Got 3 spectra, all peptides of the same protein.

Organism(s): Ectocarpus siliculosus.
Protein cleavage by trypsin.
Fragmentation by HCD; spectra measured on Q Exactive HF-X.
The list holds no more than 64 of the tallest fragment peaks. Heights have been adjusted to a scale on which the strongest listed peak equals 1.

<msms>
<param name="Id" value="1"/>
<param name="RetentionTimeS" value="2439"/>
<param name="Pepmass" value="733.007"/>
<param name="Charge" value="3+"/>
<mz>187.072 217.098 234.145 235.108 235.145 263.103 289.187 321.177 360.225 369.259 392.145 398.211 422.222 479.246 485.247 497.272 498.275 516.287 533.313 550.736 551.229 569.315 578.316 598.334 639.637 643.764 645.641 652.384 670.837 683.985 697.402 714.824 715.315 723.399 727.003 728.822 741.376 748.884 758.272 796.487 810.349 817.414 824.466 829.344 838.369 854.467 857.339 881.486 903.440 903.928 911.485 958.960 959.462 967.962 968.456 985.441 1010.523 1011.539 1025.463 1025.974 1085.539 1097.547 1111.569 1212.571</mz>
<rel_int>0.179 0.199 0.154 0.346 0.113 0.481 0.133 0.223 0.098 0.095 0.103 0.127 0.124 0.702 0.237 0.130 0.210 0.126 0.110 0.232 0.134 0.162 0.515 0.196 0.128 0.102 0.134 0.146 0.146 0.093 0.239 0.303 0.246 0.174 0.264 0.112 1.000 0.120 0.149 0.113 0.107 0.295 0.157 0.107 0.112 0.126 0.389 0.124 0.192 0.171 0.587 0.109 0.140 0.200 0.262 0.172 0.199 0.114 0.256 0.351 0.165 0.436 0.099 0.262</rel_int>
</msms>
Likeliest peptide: FDEGDHGVKN[Deamidated]GEGIYVGTSSK (99%)
Interpreted peaks: 234.145 [y(2) +SK], 321.177 [y(3) +S], 422.222 [y(4) +T], 479.246 [y(5) +G], 578.316 [y(6) +V], 741.376 [y(7) +Y], 854.467 [y(8) +I], 911.485 [y(9) +G], 1097.547 [y(11) +GE], 1212.571 [y(12) +N[Deamidated]], 670.837 [y(13)++ +K], 748.884 [y(15)++ +GV], 817.414 [y(16)++ +H], 903.440 [y(18)++ +GD], 967.962 [y(19)++ +E], 645.641 [y(19)+++], 1025.463 [y(20)++ +D], 683.985 [y(20)+++], 263.103 [b(2) +FD], 392.145 [b(3) +E], 758.272 [b(7)], 857.339 [b(8) +V], 985.441 [b(9) +K], 550.736 [b(10)++ +N[Deamidated]], 643.764 [b(12)++ +GE], 728.822 [b(14)++ +GI], 810.349 [b(15)++ +Y], 958.960 [y(19)-H2O++], 235.108 [a(2)], 829.344 [a(8)], 727.003 [prec-H2O+++], 187.072 [EG internal], 959.462 [y(19)-H2O++ isotope], 968.456 [y(19)++ isotope], 1025.974 [y(20)++ isotope]

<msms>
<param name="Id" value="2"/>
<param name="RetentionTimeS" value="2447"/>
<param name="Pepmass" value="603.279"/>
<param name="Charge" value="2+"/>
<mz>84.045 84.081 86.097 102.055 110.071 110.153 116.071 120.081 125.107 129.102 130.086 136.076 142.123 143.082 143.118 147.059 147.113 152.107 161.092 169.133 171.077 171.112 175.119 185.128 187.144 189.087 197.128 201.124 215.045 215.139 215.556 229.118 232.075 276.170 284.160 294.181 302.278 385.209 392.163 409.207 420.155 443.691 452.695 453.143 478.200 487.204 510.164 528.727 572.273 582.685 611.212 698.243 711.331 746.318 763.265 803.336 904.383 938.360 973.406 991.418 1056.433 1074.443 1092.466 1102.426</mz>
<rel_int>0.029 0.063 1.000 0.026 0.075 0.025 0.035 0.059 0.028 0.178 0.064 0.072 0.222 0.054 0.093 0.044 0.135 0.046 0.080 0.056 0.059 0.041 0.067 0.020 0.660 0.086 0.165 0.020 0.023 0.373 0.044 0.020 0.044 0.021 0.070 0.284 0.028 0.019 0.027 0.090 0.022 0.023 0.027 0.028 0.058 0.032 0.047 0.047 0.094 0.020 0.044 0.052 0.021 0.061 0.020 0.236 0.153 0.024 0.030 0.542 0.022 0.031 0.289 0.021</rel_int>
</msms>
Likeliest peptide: ITSTGC[Propionamide]YDFK (90%)
Interpreted peaks: 147.113 [y(1) +K], 294.181 [y(2) +F], 409.207 [y(3) +D], 572.273 [y(4) +Y], 746.318 [y(5) +C[Propionamide]], 803.336 [y(6) +G], 904.383 [y(7) +T], 452.695 [y(7)++], 991.418 [y(8) +S], 1092.466 [y(9) +T], 215.139 [b(2) +IT], 129.102 [y(1)-H2O], 130.086 [y(1)-NH3], 276.170 [y(2)-H2O], 443.691 [y(7)-H2O++], 973.406 [y(8)-H2O], 487.204 [y(8)-H2O++], 197.128 [b(2)-H2O], 284.160 [b(3)-H2O], 385.209 [b(4)-H2O], 187.144 [a(2)], 161.092 [TS-CO internal], 171.077 [TS-H2O internal], 189.087 [TS internal], 232.075 [GC[Propionamide] internal], 420.155 [STGC[Propionamide] internal], 453.143 [C[Propionamide]YD internal], 510.164 [GC[Propionamide]YD internal], 84.081 [imm(K-NH3)], 86.097 [imm(L/I)], 120.081 [imm(F)], 136.076 [imm(Y)]

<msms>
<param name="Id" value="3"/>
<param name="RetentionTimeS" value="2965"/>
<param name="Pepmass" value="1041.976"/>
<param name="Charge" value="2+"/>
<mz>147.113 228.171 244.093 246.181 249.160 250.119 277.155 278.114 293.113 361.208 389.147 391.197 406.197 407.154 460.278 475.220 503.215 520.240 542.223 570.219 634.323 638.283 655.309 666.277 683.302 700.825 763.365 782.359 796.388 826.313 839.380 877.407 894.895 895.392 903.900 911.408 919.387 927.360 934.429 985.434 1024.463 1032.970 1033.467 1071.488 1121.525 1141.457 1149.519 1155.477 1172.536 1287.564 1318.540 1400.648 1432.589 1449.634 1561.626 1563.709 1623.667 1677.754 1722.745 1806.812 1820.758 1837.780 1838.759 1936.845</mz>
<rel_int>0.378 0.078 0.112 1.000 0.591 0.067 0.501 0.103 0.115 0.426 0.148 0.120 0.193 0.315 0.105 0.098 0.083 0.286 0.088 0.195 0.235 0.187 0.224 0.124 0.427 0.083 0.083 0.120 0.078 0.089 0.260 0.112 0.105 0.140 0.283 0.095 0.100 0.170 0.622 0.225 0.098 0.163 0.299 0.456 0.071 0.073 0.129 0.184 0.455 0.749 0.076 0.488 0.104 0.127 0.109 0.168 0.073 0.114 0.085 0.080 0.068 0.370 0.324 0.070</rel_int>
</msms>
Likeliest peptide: IYENYIDTHGNEC[Propionamide]VDVK (90%)
Interpreted peaks: 147.113 [y(1) +K], 246.181 [y(2) +V], 361.208 [y(3) +D], 460.278 [y(4) +V], 634.323 [y(5) +C[Propionamide]], 763.365 [y(6) +E], 877.407 [y(7) +N], 934.429 [y(8) +G], 1071.488 [y(9) +H], 1172.536 [y(10) +T], 1287.564 [y(11) +D], 1400.648 [y(12) +I], 700.825 [y(12)++], 1563.709 [y(13) +Y], 782.359 [y(13)++], 1677.754 [y(14) +N], 839.380 [y(14)++], 903.900 [y(15)++ +E], 985.434 [y(16)++ +Y], 277.155 [b(2) +IY], 406.197 [b(3) +E], 520.240 [b(4) +N], 683.302 [b(5) +Y], 796.388 [b(6) +I], 911.408 [b(7) +D], 1149.519 [b(9) +TH], 1449.634 [b(12) +GNE], 1623.667 [b(13) +C[Propionamide]], 1722.745 [b(14) +V], 1837.780 [b(15) +D], 919.387 [b(15)++], 1936.845 [b(16) +V], 228.171 [y(2)-H2O], 894.895 [y(15)-H2O++], 895.392 [y(15)-NH3++], 503.215 [b(4)-NH3], 666.277 [b(5)-NH3], 1432.589 [b(12)-NH3], 1820.758 [b(15)-NH3], 249.160 [a(2)], 655.309 [a(5)], 1121.525 [a(9)], 1032.970 [prec-H2O++], 1033.467 [prec-NH3++], 244.093 [EN internal], 250.119 [NY-CO internal], 278.114 [NY internal], 293.113 [YE internal], 389.147 [C[Propionamide]VD internal], 391.197 [NYI internal], 407.154 [YEN internal], 570.219 [YENY internal]

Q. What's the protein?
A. NosD copper-binding protein (Esi_0395_0016, D7G073).

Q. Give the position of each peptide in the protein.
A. ITSTGCYDFK (210-219), FDEGDHGVKNGEGIYVGTSSK (220-240), IYENYIDTHGNECVDVK (258-274).

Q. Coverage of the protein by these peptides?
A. Covered: 48 of 460 residues = 10%.